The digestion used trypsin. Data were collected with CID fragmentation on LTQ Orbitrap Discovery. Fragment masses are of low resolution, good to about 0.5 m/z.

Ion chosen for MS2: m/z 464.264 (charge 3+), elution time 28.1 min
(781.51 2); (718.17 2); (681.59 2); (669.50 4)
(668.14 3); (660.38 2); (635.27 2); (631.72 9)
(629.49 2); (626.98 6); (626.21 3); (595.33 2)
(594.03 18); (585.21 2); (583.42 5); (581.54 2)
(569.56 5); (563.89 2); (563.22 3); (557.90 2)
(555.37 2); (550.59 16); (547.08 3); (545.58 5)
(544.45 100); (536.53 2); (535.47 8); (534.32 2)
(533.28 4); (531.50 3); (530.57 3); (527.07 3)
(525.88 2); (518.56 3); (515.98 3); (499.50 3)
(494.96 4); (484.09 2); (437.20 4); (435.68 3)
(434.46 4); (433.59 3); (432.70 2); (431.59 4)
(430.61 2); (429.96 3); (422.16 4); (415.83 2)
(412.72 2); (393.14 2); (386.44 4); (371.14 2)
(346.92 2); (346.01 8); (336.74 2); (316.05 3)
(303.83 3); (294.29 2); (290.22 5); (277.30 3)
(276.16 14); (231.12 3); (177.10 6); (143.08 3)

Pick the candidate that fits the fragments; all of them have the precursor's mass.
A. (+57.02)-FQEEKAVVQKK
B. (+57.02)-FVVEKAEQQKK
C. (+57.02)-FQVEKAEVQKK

(B)
For the b and y ions, the match counts are 3 for A, 8 for B and 6 for C.

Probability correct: 85%
Annotation: 177.10 [a1]; 276.16 [a2]; 535.47 [y9-H2O 2+]; 544.45 [y9 2+]; 550.59 [b9-NH3 2+]; 594.03 [y10 2+]